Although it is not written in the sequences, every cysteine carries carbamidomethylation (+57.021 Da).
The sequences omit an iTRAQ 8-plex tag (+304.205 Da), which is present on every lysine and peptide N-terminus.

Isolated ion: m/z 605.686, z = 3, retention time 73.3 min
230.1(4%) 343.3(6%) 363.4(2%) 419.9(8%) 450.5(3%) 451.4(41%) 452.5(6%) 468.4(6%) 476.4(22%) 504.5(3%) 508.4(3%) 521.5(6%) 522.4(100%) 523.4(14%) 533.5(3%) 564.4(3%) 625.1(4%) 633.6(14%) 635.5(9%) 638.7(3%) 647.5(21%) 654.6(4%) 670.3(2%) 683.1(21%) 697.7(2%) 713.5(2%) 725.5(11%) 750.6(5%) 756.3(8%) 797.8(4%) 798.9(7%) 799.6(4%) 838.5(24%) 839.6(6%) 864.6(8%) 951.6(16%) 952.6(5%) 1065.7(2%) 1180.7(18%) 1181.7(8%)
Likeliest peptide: YQELINDIAK 99%
Modifications: only the fixed ones | Theoretical neutral mass: 1814.0399 Da | Intensity explained: 82% | Bond coverage: 8 of 9 | Neutral mass: 1814.036 Da | Stretches of unproven order: Q2-E3
Labelled peaks:
y2	522.4
y1	451.4
b4	838.5
b5++	476.4
b9++	683.1
b8++	647.5
b7	1180.7
b5	951.6
y2 isotope	523.4
b3	725.5
y3	635.5
b7 isotope	1181.7
b4++	419.9
y5	864.6
y1 isotope	452.5
b1	468.4
b4 isotope	839.6
b5 isotope	952.6
y4	750.6
y2-H2O	504.5
b6++	533.5
b6	1065.7

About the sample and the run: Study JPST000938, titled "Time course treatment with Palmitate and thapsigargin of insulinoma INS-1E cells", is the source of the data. Material from Rattus rattus was analysed. Cleaved with trypsin. The peptide ions were fragmented by CID; the mass spectrometer was LTQ Orbitrap Velos. Fragment masses are of low resolution, good to about 0.5 m/z.